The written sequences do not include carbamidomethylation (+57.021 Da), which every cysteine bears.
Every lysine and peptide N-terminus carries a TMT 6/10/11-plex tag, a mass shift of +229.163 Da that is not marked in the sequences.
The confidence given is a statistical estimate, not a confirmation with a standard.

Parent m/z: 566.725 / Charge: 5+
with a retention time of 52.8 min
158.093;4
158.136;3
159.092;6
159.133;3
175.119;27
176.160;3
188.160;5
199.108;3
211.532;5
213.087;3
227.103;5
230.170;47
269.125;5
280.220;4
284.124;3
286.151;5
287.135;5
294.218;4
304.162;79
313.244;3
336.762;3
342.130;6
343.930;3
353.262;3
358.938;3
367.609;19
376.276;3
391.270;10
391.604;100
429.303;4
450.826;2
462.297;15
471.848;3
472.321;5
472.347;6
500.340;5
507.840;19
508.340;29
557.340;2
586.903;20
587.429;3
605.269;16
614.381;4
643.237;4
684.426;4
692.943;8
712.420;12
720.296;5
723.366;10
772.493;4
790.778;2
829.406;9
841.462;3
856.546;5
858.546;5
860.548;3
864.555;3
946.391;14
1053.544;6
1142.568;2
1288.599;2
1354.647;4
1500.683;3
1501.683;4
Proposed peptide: KIKDPDAAKPEDWDER, confident, 99%
Modifications: only the fixed ones | Elemental formula: C115[13C]16H209N27[15N]4O37 | Calculated monoisotopic mass: 2828.5844 Da | Explained intensity: 69% | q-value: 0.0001 | Protein's organism: Mus musculus
Interpreted peaks:
158.093;4 <y1-17>
158.136;3 <unknown>
159.092;6 <imm. W>
159.133;3 <unknown>
175.119;27 <y1>
176.160;3 <unknown>
188.160;5 <unknown>
199.108;3 <PE-28 internal>
211.532;5 <unknown>
213.087;3 <DP internal>
227.103;5 <PE internal>
230.170;47 <intact tag>
269.125;5 <unknown>
280.220;4 <unknown>
284.124;3 <PDA internal>
286.151;5 <y2-18>
287.135;5 <y2-17>
294.218;4 <b1^2>
304.162;79 <y2>
313.244;3 <unknown>
336.762;3 <unknown>
342.130;6 <PED internal>
343.930;3 <unknown>
353.262;3 <b3^3>
358.938;3 <unknown>
367.609;19 <unknown>
376.276;3 <unknown>
391.270;10 <unknown>
391.604;100 <b4^3>
429.303;4 <AK internal>
450.826;2 <unknown>
462.297;15 <b6^3>
471.848;3 <unknown>
472.321;5 <unknown>
472.347;6 <unknown>
500.340;5 <AAK internal>
507.840;19 <unknown>
508.340;29 <unknown>
557.340;2 <unknown>
586.903;20 <b4^2>
587.429;3 <b1>
605.269;16 <y4>
614.381;4 <unknown>
643.237;4 <PEDWD internal>
684.426;4 <b6-17^2>
692.943;8 <b6^2>
712.420;12 <PDAAK internal>
720.296;5 <y5>
723.366;10 <y10^2>
772.493;4 <unknown>
790.778;2 <unknown>
829.406;9 <y12^2>
841.462;3 <unknown>
856.546;5 <unknown>
858.546;5 <unknown>
860.548;3 <unknown>
864.555;3 <unknown>
946.391;14 <y7>
1053.544;6 <unknown>
1142.568;2 <unknown>
1288.599;2 <unknown>
1354.647;4 <unknown>
1500.683;3 <unknown>
1501.683;4 <unknown>

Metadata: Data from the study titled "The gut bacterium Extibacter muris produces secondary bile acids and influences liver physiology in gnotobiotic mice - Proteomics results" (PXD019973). The biological source of the sample is Mus musculus. Conditions of this sample: material: liver. Digestion was done with trypsin. The instrument used was Q Exactive HF.